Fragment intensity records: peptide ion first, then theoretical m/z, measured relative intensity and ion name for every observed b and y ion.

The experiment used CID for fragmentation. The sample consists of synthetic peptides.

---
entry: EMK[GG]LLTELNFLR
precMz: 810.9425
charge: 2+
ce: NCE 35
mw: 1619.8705
Mz: [288.203,435.271,503.228,549.314,616.312,662.398,667.345,680.901,729.396,746.421,791.441,830.444,892.489,959.487,1005.573,1072.571,1118.657,1186.614,1333.682,1360.795,1446.766]
h: [11,24,26,43,9,43,3,75,17,11,35,6,100,10,83,10,54,8,6,2,6]
ion: ["y2","y3","b3","y4","b4","y5","b10²⁺","y10²⁺","b5","y11²⁺","y6","b6","y7","b7","y8","b8","y9","b9","b10","y10","b11"]

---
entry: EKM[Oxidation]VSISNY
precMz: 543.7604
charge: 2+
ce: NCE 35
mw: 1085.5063
Mz: [182.081,258.145,296.124,383.156,396.202,405.180,453.223,479.239,496.240,504.249,583.272,591.281,682.341,704.365,791.397,829.376,905.440]
h: [22,1,23,100,2,5,16,3,24,30,53,8,8,38,9,8,17]
ion: ["y1","b2","y2","y3","b7²⁺","b3","b8²⁺","y8²⁺","y4","b4","y5","b5","y6","b6","b7","y7","b8"]

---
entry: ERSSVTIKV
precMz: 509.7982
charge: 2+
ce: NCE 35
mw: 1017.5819
Mz: [246.181,359.265,387.211,445.277,451.259,460.215,460.313,559.381,660.331,773.415,901.510]
h: [19,4,2,18,23,27,9,7,17,100,6]
ion: ["y2","y3","b7²⁺","y8²⁺","b8²⁺","b4","y4","y5","b6","b7","b8"]

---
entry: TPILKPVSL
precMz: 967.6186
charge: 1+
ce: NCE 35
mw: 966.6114
Mz: [312.192,415.255,425.276,543.350,553.371,650.424,656.434,749.492,769.518,836.524,866.571]
h: [32,22,92,31,100,6,40,42,8,44,4]
ion: ["b3","y4","b4","y5","b5","b6","y6","b7","y7","b8","y8"]

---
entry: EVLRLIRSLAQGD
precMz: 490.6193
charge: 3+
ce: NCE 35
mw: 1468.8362
Mz: [191.066,319.125,373.693,390.162,440.790,540.848,576.367,590.278,621.370,640.396,668.907,746.379]
h: [71,24,14,14,67,14,29,5,10,100,86,5]
ion: ["y2","y3","y7²⁺","y4","b7²⁺","b9²⁺","b10²⁺","y6","y11²⁺","b11²⁺","b12²⁺","y7"]

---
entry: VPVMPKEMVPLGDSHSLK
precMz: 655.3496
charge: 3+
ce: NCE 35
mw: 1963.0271
Mz: [197.128,242.648,260.197,296.197,326.696,343.677,347.229,372.188,391.217,427.237,428.730,456.738,477.256,484.288,506.272,524.290,526.790,554.798,571.320,592.311,611.340,639.851,686.347,697.365,720.879,740.881,743.368,769.406,781.428,809.410,834.926,852.926,856.452,884.460,909.468,912.468,932.987,953.505,1011.537,1052.573]
h: [4,2,8,5,1,2,3,1,2,13,5,7,100,6,24,5,12,8,10,5,22,22,10,7,4,5,43,40,8,8,26,10,18,45,13,13,14,74,63,2]
ion: ["b2","y4²⁺","y2","b3","b6²⁺","y6²⁺","y3","y7²⁺","b7²⁺","b4","y8²⁺","b8²⁺","y9²⁺","y4","b9²⁺","b5","y10²⁺","b10²⁺","y5","y11²⁺","b11²⁺","b12²⁺","y6","b13²⁺","y13²⁺","b14²⁺","y7","y14²⁺","b7","b15²⁺","y15²⁺","b16²⁺","y8","y16²⁺","b17²⁺","b8","y17²⁺","y9","b9","y10"]

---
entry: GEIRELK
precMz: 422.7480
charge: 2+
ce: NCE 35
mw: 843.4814
Mz: [147.113,187.071,260.197,329.716,349.695,389.239,394.237,456.257,545.341,585.299,658.425,698.383]
h: [13,4,64,72,2,1,1,4,6,100,9,42]
ion: ["y1","b2","y2","y5²⁺","b6²⁺","y3","y6²⁺","b4","y4","b5","y5","b6"]

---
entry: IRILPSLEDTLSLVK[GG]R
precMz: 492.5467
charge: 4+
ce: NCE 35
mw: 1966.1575
Mz: [172.780,175.119,209.132,248.684,258.666,270.192,297.210,310.863,315.208,340.726,349.205,358.724,383.277,392.219,397.268,415.266,417.257,429.914,461.790,465.790,496.361,516.325,519.303,523.304,566.665,569.827,587.825,593.413,598.356,626.369,629.409,644.367,669.885,680.445,687.883,716.441,726.427,736.409,775.961,793.529]
h: [3,8,2,7,19,5,12,1,29,20,2,45,24,7,40,9,68,29,30,21,28,73,4,38,1,8,100,1,2,4,22,31,6,16,17,31,2,16,5,4]
ion: ["y3³⁺","y1","y2²⁺","b4²⁺","y3²⁺","b2","b5²⁺","y7³⁺","y4²⁺","b6²⁺","y8³⁺","y5²⁺","b3","y9³⁺","b7²⁺","y6²⁺","y2","y10³⁺","b8²⁺","y7²⁺","b4","y3","b9²⁺","y8²⁺","y14³⁺","b10²⁺","y9²⁺","b5","b15³⁺","b11²⁺","y4","y10²⁺","b12²⁺","b6","y11²⁺","y5","b13²⁺","y12²⁺","b14²⁺","b7"]

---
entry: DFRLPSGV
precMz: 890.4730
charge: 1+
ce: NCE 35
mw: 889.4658
Mz: [359.193,419.204,472.277,532.288,628.378,773.394,775.446]
h: [4,5,1,4,2,3,100]
ion: ["y4","b3","y5","b4","y6","b7","y7"]

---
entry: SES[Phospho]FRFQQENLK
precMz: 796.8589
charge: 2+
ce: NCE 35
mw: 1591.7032
Mz: [260.197,374.240,384.080,481.692,503.282,531.149,531.788,545.721,605.322,610.243,631.341,667.264,687.250,688.822,723.806,753.343,759.400,834.318,906.468,962.377,1062.569,1090.435,1209.637,1219.478,1333.521,1376.636,1446.605]
h: [1,11,1,4,7,1,7,1,100,6,21,7,11,49,8,14,10,4,17,9,5,9,2,9,7,1,5]
ion: ["y2","y3","b3","b7²⁺","y4","b4","y8²⁺","b8²⁺","y9²⁺","b9²⁺","y5","b10²⁺","b5","y10²⁺","b11²⁺","y11²⁺","y6","b6","y7","b7","y8","b8","y9","b9","b10","y10","b11"]

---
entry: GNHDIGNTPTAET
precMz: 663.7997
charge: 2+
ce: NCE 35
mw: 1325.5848
Mz: [249.108,320.145,424.158,504.231,518.246,537.242,539.749,578.267,594.263,604.271,619.293,708.306,790.358,809.354,903.442,906.406,1007.454,1078.491]
h: [3,2,7,3,82,30,10,3,8,100,27,28,18,97,5,3,13,33]
ion: ["y2","y3","b4","b10²⁺","y5","b5","b11²⁺","y11²⁺","b6","b12²⁺","y6","b7","y8","b8","y9","b9","b10","b11"]